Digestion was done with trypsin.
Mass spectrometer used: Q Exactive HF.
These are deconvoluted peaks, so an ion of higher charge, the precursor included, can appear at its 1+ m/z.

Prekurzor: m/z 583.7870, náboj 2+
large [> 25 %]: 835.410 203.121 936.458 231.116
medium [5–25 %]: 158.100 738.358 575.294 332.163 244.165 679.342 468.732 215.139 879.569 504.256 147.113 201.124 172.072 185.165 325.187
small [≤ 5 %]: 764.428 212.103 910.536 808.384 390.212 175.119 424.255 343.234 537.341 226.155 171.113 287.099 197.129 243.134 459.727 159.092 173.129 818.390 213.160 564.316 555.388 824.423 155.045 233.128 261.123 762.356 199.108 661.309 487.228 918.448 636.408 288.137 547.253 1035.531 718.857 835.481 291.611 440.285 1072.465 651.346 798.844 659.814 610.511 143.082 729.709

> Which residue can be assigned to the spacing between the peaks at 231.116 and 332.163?
The difference is 101.047, which corresponds to threonine (T), residue mass 101.048.

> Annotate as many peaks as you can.
147.113 y1 +K; 390.212 y3 +GW; 504.256 y4 +N; 575.294 y5 +A; 738.358 y6 +Y; 835.410 y7 +P; 936.458 y8 +T; 468.732 y8(2+); 1035.531 y9 +V; 231.116 b2 +MV; 332.163 b3 +T; 487.228 y4-NH3; 818.390 y7-NH3; 918.448 y8-H2O; 459.727 y8-H2O(2+); 203.121 a2; 171.113 int. TP-CO; 172.072 int. NG; 173.129 int. VT-CO; 199.108 int. TP; 201.124 int. VT; 233.128 int. PY-CO; 261.123 int. PY; 159.092 imm W

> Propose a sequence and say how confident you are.
- MVTPYANGWK: 0.99